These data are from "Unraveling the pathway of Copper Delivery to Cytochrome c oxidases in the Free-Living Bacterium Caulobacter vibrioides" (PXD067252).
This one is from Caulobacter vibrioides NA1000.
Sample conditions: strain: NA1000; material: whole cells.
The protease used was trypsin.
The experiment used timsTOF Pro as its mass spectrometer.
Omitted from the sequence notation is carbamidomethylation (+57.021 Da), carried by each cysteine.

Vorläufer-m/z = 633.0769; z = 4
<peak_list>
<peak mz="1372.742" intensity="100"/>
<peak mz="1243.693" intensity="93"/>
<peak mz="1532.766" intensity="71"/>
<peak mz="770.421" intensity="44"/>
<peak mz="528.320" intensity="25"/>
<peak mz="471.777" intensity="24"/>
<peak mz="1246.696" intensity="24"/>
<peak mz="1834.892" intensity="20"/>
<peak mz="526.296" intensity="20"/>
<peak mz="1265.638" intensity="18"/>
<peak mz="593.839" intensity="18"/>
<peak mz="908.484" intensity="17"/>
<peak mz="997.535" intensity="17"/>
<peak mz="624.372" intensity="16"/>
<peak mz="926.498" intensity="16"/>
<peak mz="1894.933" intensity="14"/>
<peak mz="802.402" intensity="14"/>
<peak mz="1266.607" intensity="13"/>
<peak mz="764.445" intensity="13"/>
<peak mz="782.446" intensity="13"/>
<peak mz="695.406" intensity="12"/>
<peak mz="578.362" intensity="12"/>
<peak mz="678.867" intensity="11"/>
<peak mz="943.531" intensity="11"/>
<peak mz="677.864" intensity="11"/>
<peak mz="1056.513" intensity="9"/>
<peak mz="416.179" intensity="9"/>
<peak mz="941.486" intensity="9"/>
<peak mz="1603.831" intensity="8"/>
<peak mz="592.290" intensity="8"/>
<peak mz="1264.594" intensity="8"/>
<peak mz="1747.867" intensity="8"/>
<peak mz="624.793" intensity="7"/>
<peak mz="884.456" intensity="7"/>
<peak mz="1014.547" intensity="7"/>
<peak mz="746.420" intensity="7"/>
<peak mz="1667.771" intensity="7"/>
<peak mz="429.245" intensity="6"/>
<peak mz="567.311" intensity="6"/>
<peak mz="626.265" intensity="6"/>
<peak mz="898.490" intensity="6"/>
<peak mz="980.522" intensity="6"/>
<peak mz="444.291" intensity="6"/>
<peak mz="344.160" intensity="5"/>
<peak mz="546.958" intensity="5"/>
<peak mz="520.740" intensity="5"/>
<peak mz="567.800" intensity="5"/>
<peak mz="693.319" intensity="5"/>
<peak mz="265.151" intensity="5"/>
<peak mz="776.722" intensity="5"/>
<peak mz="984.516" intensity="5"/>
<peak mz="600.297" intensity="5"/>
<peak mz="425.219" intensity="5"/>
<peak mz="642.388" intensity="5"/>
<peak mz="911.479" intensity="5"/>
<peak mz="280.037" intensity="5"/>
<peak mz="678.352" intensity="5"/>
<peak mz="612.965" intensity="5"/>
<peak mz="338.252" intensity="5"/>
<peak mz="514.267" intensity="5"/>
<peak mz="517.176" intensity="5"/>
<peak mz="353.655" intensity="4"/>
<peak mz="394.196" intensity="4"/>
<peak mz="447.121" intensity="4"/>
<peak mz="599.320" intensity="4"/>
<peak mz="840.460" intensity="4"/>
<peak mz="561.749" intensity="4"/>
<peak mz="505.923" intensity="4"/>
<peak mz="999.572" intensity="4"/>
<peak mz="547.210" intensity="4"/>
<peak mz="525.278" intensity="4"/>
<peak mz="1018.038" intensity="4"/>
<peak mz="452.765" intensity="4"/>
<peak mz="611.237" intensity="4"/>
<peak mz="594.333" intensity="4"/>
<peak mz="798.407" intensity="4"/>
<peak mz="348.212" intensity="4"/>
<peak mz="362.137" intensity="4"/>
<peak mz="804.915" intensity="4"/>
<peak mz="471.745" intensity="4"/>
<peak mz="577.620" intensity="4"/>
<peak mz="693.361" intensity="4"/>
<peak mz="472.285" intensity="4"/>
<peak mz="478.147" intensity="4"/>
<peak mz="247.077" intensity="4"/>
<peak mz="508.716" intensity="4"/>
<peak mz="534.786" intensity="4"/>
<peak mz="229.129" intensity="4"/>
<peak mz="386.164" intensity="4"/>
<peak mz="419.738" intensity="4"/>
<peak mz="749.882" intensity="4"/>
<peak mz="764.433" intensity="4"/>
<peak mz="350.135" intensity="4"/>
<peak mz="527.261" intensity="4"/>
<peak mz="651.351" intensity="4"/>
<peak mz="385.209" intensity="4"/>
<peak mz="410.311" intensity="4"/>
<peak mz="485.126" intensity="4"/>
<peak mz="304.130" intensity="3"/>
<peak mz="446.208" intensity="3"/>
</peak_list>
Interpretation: KPVLEGASGSACEGMLSGRPTVVAR
Conf.: secure
Mods: only the fixed ones
Elemental formula: C105H181N33O35S2
Matched intensity: 51%
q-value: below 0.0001
Source protein: GT1 family glyscosyl transferase (CCNA_01055, A0A0H3C5D1)
Residues: 296-320
Measured neutral mass: 2528.278 Da
Fragment annotation: y2-NH3 = 229.129 | b7 2+ = 348.212 | y4 = 444.291 | y9 2+ = 471.777 | y10 2+ = 528.320 | internal PVLEGA = 567.311 | y11 2+ = 593.839 | b6 = 624.372 | y6 = 642.388 | y13-H2O 2+ = 677.864 | y13-NH3 2+ = 678.352 | b7 = 695.406 | b8-H2O = 764.433 | b8 = 782.446 | y15 2+ = 802.402 | b10-H2O = 908.484 | b10 = 926.498 | b11-NH3 = 980.522 | b11 = 997.535 | y12 = 1243.693 | y13 = 1372.742 | y14 = 1532.766 | y15 = 1603.831 | y17 = 1747.867 | y18 = 1834.892